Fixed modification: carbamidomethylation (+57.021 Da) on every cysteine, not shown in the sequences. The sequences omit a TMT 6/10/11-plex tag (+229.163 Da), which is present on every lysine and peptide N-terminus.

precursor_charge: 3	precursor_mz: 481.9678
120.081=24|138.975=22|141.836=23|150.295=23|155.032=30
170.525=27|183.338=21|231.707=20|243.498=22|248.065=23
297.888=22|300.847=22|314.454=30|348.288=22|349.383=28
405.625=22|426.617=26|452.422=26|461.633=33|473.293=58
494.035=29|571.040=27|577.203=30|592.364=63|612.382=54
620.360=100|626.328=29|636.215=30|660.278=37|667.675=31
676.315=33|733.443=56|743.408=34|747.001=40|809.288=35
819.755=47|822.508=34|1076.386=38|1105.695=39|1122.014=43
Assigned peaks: 620.36 (b4); 592.36 (a4); 473.29 (b3); 733.44 (b5); 612.38 (y5); 120.08 (imm F)
Shortlist: {"TAAFLVPILNR": "very likely, 90%"}
Chemical formula: C65[13C]4H115N16[15N]O16
Theoretical neutral mass: 1442.8812 Da
Mass error: +0.2 ppm
Matched intensity: 26%
Cleavages seen: 4 of 10
Neutral mass: 1442.882 Da

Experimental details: Organism(s): Mytilus galloprovincialis. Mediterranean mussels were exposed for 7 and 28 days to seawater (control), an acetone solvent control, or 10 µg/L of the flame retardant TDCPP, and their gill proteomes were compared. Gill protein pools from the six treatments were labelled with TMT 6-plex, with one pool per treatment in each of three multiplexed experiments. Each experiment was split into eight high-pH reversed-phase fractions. The digest was prepared with trypsin. The measurements were made on LTQ Orbitrap Elite.